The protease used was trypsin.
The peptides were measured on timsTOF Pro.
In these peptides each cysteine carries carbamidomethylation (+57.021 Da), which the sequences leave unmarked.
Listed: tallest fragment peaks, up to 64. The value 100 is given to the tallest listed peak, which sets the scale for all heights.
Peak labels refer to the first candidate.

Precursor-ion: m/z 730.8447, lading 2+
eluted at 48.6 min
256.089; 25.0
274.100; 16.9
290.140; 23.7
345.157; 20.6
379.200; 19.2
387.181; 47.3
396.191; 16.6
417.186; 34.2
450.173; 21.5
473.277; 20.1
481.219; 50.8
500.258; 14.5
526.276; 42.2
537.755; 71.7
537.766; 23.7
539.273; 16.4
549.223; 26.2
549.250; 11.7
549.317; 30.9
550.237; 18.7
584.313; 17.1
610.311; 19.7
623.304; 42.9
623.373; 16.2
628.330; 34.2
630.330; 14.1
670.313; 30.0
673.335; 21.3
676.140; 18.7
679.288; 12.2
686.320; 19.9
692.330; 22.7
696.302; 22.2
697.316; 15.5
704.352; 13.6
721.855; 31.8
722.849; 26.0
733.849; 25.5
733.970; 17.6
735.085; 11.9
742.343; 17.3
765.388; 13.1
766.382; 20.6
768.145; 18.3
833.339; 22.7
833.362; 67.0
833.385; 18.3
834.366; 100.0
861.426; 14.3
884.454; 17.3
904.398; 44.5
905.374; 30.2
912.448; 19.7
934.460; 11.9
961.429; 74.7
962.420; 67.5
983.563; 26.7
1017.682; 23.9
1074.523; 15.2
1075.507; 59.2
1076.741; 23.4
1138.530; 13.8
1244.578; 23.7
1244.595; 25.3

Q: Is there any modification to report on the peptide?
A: Modifications to report: none.

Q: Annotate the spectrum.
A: y2 +DR (290.140), y3 +C (450.173), y4 +V (549.250), y5 +F (696.302), y6 +H (833.362), y6++ (417.186), y7 +A (904.398), y8 +G (961.429), y8++ (481.219), y9 +L (1074.523), y9++ (537.766), y11 +GL (1244.595), y12++ +T (673.335), b3 +DTG (274.100), b4 +L (387.181), b7 +LGA (628.330), b8 +H (765.388), b9 +F (912.448), y5-NH3 (679.288), b3-H2O (256.089), b6-H2O (539.273), b7-H2O (610.311), a9 (884.454), p-H2O++ (721.855)

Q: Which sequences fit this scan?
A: DTGLLGAHFVCDR
Match confidence: 0.99

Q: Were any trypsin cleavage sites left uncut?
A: It has none.

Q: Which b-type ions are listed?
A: b3, b4, b7, b8 and b9.